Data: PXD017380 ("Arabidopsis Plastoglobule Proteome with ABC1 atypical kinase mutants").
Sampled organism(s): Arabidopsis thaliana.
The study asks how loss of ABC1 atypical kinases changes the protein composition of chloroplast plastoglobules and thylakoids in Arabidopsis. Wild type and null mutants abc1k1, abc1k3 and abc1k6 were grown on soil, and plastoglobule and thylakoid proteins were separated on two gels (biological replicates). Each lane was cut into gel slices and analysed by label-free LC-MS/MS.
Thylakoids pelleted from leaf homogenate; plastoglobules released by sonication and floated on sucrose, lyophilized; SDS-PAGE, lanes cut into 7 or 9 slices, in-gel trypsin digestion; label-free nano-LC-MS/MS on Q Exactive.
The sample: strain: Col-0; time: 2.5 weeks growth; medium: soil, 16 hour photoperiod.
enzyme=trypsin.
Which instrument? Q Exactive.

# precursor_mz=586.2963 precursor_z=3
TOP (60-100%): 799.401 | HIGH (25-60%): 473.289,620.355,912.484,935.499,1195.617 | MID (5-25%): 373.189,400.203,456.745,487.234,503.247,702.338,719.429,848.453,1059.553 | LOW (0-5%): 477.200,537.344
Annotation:
| m/z | ion |
|---|---|
| 473.289 | y4 |
| 620.355 | y5 |
| 719.429 | y6 |
| 848.453 | y7 |
| 935.499 | y8 |
| 1195.617 | y10 |
| 373.189 | PFQ internal |
| 477.200 | PYSE internal |
Interpretation: STPFQPYSEVFGLQR with an M+1 precursor (confidence 85%)
Modified residues: none; Molecular formula: C81H118N20O24; Monoisotopic mass: 1754.8628 Da; Order taken from the database: S1-Q5, P6-Y7, G12-R15